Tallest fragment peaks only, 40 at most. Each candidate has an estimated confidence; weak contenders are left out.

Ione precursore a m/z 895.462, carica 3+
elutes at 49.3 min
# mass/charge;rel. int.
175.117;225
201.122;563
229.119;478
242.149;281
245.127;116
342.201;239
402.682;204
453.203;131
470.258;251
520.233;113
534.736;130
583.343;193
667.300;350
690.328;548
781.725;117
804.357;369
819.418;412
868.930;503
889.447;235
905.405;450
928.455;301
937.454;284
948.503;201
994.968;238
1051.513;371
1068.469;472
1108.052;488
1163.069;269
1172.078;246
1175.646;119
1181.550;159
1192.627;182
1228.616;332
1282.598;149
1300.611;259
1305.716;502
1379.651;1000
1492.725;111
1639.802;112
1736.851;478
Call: DILQLLDHPFLPTLYTHFETDR
Probability: 99%
Also possible: -
Intensity explained: 97% | Order not shown by the fragments: D1-I2, E19-D21
Interpreted peaks: 175.117 -> y1 | 201.122 -> a2 | 229.119 -> b2 | 242.149 -> int LQ | 245.127 -> int PF | 342.201 -> b3 | 402.682 -> y6(2+) | 453.203 -> y7(2+) | 470.258 -> b4 | 520.233 -> y4 | 534.736 -> y8(2+) | 583.343 -> b5 | 667.300 -> y5 | 690.328 -> y11(2+) | 781.725 -> y19(3+) | 804.357 -> y6 | 819.418 -> y20(3+) | 868.930 -> y14(2+) | 889.447 -> parent-H2O(3+) | 905.405 -> y7 | 928.455 -> y15-H2O(2+) | 937.454 -> y15(2+) | 948.503 -> b8 | 994.968 -> y16(2+) | 1051.513 -> y17(2+) | 1068.469 -> y8 | 1108.052 -> y18(2+) | 1163.069 -> y19-H2O(2+) | 1172.078 -> y19(2+) | 1181.550 -> y9 | 1192.627 -> b10 | 1228.616 -> y20(2+) | 1282.598 -> y10 | 1305.716 -> b11 | 1379.651 -> y11 | 1492.725 -> y12 | 1639.802 -> y13 | 1736.851 -> y14

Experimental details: The sample under study is from Arabidopsis thaliana. The sample: strain: PSB-D; material: cell suspension culture. For digestion, trypsin was used. The mass spectrometer used for acquisition was Q Exactive.